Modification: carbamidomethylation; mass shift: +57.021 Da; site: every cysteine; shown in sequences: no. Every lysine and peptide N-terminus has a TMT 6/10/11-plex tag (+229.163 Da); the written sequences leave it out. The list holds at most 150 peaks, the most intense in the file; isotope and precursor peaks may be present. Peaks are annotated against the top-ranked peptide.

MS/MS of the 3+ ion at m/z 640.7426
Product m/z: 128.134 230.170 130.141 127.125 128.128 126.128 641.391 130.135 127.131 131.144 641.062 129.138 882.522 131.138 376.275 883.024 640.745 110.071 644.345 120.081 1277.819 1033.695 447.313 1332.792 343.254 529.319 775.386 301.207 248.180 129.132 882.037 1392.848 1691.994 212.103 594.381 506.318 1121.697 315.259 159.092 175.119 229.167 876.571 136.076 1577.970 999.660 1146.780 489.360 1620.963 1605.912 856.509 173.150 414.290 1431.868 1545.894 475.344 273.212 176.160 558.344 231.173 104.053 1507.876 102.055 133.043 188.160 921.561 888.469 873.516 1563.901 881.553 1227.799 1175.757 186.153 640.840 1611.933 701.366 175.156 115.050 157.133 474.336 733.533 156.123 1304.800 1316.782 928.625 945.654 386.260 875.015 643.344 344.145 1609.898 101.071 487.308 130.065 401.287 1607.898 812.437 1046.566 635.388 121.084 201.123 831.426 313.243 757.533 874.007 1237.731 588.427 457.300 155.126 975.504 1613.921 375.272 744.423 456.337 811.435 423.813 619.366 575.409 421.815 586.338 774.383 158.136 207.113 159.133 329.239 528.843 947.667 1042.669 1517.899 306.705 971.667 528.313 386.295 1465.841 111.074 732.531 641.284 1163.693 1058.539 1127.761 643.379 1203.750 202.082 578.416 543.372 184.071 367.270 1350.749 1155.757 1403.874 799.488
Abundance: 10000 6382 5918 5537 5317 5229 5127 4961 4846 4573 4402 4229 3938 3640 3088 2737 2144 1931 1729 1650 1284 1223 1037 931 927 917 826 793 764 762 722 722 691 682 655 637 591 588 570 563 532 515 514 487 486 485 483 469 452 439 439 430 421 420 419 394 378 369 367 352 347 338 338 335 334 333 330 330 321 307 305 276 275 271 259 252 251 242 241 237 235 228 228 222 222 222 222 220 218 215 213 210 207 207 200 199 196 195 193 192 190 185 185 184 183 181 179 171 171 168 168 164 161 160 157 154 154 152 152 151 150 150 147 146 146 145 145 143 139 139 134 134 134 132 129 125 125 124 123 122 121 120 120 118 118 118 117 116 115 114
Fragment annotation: 376.28 [y1]; 489.36 [y2]; 588.43 [y3]; 921.56 [y6]; 1163.69 [y8]; 1577.97 [y10]; 343.25 [b1]; 757.53 [b3]; 999.66 [b5]; 528.84 [b6 2+]; 1203.75 [b7]; 1332.79 [b8]; 1431.87 [b9]; 315.26 [a1]; 971.67 [a5]; 1175.76 [a7]; 1304.80 [a8]; 1403.87 [a9]; 640.75 [parent 3+]; 102.06 [immonium E]; 120.08 [immonium F]; 230.17 [cleaved tag]; 126.13 [reporter ion]; 127.13 [reporter ion]; 127.13 [reporter ion]; 128.13 [reporter ion]; 128.13 [reporter ion]; 129.13 [reporter ion]; 129.14 [reporter ion]; 130.14 [reporter ion]; 130.14 [reporter ion]; 131.14 [reporter ion]; 131.14 [reporter ion]; 121.08 [immonium F isotope]; 231.17 [cleaved tag isotope]
Assignment: IGKIEGFEVLK
Conf.: 0.99
Elemental formula: C82[13C]12H157N16[15N]3O22; Precursor error: -0.2 ppm; Bond coverage: 8 of 10; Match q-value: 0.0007; Protein's organism: Homo sapiens; Neutral mass: 1919.206 Da

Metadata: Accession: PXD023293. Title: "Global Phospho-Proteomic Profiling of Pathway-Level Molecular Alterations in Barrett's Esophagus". Sample origin: Homo sapiens. Sample details: material: esophageal biopsy; multiplexed: Barrett's esophagus, paired adjacent normal and non-Barrett's control biopsies. Enzymatic digestion was performed using trypsin. Instrument of acquisition: Q Exactive HF-X. Peaks come from MaxQuant's processed lists, in which most multiply charged fragments are given as 1+.